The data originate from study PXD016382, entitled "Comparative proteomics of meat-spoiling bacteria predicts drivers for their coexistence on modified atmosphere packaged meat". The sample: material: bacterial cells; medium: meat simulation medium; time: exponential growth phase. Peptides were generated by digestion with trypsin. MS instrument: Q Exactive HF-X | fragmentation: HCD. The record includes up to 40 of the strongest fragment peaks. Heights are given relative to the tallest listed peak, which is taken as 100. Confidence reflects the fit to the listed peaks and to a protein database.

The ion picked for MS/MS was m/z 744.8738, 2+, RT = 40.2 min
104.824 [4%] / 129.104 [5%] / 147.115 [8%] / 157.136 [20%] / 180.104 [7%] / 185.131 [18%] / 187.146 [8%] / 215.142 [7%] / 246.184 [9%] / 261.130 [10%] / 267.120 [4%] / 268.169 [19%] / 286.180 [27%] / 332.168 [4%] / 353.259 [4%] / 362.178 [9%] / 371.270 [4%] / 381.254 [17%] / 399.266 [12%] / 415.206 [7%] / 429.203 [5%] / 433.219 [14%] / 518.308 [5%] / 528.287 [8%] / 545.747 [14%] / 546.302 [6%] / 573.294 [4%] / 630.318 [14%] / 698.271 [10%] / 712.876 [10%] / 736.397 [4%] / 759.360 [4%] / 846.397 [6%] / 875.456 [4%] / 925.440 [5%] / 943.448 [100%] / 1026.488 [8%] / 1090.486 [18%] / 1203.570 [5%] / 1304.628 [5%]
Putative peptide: AITLM(ox)PSEGPDDVK
Assignment confidence: 0.99
Modified residues: oxidation on M5
Elemental formula: C63H105N15O24S
Theoretical neutral mass: 1487.7178 Da
Bond coverage: 10 of 13
Residues whose order the peaks leave open: A1-I2, P10-D12
Labelled peaks:
mz,ion
129.10,y1-H2O
147.12,y1
157.14,a2
185.13,b2
187.15,internal IT-CO
215.14,internal IT
246.18,y2
261.13,internal LM(ox)
268.17,b3-H2O
286.18,b3
362.18,internal TLM(ox)
371.27,a4
381.25,b4-H2O
399.27,b4
518.31,a5
528.29,b5-H2O
545.75,y10^2
546.30,b5
573.29,y5
630.32,y6
712.88,precursor-CH4SO^2
759.36,y7
846.40,y8
925.44,y9-H2O
943.45,y9
1026.49,y10-CH4SO
1090.49,y10
1203.57,y11
1304.63,y12